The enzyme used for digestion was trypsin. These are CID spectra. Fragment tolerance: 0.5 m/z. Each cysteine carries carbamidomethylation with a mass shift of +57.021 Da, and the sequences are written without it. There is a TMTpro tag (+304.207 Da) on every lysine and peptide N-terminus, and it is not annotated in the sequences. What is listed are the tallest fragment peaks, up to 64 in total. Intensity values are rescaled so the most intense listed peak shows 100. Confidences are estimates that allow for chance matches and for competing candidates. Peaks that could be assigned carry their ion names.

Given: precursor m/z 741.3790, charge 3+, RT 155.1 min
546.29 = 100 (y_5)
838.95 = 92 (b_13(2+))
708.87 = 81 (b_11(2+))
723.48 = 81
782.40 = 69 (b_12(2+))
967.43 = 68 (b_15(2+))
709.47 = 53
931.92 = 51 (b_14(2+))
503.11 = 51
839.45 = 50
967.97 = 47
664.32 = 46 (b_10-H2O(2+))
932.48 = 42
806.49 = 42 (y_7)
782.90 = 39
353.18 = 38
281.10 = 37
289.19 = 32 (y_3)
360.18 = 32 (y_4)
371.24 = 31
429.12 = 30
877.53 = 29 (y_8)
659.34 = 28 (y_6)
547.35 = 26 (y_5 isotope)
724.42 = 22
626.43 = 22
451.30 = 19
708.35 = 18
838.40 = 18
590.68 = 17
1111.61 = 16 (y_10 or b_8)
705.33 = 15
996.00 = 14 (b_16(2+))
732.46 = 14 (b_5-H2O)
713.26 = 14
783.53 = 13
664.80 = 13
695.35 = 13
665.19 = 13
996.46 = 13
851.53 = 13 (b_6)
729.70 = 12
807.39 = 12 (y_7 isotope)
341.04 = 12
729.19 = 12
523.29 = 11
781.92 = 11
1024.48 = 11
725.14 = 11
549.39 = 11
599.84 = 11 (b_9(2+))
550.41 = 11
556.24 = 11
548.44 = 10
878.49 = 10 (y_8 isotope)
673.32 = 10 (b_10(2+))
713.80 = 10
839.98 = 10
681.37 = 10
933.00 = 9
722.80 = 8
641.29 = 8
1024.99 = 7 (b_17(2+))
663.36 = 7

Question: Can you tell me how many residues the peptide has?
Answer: A total of 18 residues.

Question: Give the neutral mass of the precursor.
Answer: 2221.115 Da, calculated as (m/z − 1.00728) × 3.

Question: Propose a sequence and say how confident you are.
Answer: SASSLTMESFAFLWAGGR, probability 99%

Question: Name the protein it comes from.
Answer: Heterogeneous nuclear ribonucleoprotein U (HNRNPU, Q00839), residues 307 to 324.